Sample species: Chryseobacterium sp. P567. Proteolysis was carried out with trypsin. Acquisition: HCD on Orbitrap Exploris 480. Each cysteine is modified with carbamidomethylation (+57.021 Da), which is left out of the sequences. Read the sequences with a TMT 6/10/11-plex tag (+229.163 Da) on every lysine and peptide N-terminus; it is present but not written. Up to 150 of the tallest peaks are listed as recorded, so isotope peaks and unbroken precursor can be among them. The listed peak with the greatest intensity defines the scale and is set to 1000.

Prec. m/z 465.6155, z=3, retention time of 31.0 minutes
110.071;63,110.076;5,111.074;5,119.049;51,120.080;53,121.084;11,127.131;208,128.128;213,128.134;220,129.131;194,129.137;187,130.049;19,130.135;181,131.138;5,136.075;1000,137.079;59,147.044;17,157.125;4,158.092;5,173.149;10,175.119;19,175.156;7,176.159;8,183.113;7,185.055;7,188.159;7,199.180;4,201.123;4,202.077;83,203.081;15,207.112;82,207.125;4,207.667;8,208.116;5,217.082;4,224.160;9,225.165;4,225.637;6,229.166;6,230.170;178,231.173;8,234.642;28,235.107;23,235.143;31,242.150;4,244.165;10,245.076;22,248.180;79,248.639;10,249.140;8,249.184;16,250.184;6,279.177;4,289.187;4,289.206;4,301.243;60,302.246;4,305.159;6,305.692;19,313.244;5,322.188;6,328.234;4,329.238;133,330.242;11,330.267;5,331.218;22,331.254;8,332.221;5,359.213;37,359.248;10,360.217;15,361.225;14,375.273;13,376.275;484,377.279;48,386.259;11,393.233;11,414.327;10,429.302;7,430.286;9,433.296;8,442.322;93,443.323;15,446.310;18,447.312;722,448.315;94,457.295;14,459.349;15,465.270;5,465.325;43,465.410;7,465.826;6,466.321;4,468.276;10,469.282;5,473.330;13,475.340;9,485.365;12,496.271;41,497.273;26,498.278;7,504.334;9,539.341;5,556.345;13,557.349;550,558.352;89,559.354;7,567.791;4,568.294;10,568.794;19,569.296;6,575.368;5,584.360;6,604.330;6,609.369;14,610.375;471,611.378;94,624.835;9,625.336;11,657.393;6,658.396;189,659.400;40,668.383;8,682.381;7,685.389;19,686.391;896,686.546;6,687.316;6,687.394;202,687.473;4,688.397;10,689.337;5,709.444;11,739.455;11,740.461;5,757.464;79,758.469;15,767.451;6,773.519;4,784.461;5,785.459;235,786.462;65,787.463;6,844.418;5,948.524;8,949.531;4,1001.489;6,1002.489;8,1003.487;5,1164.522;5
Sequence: VIDEVYAK - 99%
PTMs: only the fixed ones; Elemental formula: C59[13C]8H109N11[15N]2O18; Share of listed intensity explained: 85%; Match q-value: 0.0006; Order not fixed by the main ion series: none
What each peak is: 127.131: reporter ion, 128.128: reporter ion, 128.134: reporter ion, 129.131: reporter ion, 129.137: reporter ion, 130.135: reporter ion, 131.138: reporter ion, 136.075: Imm-Y, 137.079: Imm-Y M+1, 207.112: internal YA-CO, 208.116: internal YA-CO M+1, 217.082: internal DE-CO, 224.160: y2++, 230.170: cleaved tag, 231.173: cleaved tag M+1, 235.107: internal YA, 245.076: internal DE, 301.243: a1+, 302.246: a1+ M+1, 305.692: y3++, 329.238: b1+, 330.242: b1+ M+1, 359.248: y1-NH3+, 376.275: y1+, 377.279: y1+ M+1, 414.327: a2+, 429.302: y2-H2O+, 430.286: y2-NH3+, 442.322: b2+, 443.323: b2+ M+1, 447.312: y2+, 448.315: y2+ M+1, 539.341: b3-H2O+, 557.349: b3+, 558.352: b3+ M+1, 559.354: b3+ M+2, 610.375: y3+, 611.378: y3+ M+1, 658.396: a4+, 659.400: a4+ M+1, 668.383: b4-H2O+, 686.391: b4+, 687.394: b4+ M+1, 688.397: b4+ M+2, 709.444: y4+, 757.464: a5+, 758.469: a5+ M+1, 767.451: b5-H2O+, 785.459: b5+, 786.462: b5+ M+1, 787.463: b5+ M+2, 948.524: b6+, 949.531: b6+ M+1